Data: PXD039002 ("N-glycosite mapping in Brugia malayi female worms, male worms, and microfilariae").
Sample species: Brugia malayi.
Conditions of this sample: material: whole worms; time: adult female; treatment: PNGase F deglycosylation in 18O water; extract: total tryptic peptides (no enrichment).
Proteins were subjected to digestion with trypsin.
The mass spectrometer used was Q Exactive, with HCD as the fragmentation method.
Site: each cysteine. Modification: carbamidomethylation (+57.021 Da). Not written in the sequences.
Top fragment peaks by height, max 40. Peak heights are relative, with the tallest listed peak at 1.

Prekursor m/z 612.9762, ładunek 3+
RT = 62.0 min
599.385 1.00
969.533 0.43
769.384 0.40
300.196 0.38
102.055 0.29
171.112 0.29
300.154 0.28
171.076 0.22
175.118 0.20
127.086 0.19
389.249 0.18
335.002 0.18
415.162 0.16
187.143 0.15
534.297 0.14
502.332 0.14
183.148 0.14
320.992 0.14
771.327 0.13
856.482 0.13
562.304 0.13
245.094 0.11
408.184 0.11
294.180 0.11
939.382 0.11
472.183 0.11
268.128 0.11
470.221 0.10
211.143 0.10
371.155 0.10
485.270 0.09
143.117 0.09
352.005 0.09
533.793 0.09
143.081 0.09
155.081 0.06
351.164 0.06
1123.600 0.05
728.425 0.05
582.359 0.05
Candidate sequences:
  IGEP(ox)GPM(ox)GPP(ox)GAEPLTLR	40%
  IGEP(ox)GP(ox)MGPP(ox)GAEPLTLR	35%
Observed mass: 1835.907 Da
What each peak is for the first candidate: immonium E at 102.055; int GP-CO at 127.086; int P(ox)G-CO at 143.081; a2 at 143.117; int GP at 155.081; int P(ox)G at 171.076; b2 at 171.112; y1 at 175.118; int PL-CO at 183.148; int PL at 211.143; int PM(ox) at 245.094; int P(ox)GP at 268.128; b3 at 300.154; y5++ at 300.196; int P(ox)GAE at 371.155; y3 at 389.249; int P(ox)GPM(ox) at 415.162; b5 at 470.221; int P(ox)GPM(ox)G at 472.183; y9++ at 485.270; y4 at 502.332; y10++ at 533.793; y11++ at 562.304; y5-NH3 at 582.359; y5 at 599.385; y6 at 728.425; y15++ at 769.384; b8 at 771.327; y8 at 856.482; y9 at 969.533; y11 at 1123.600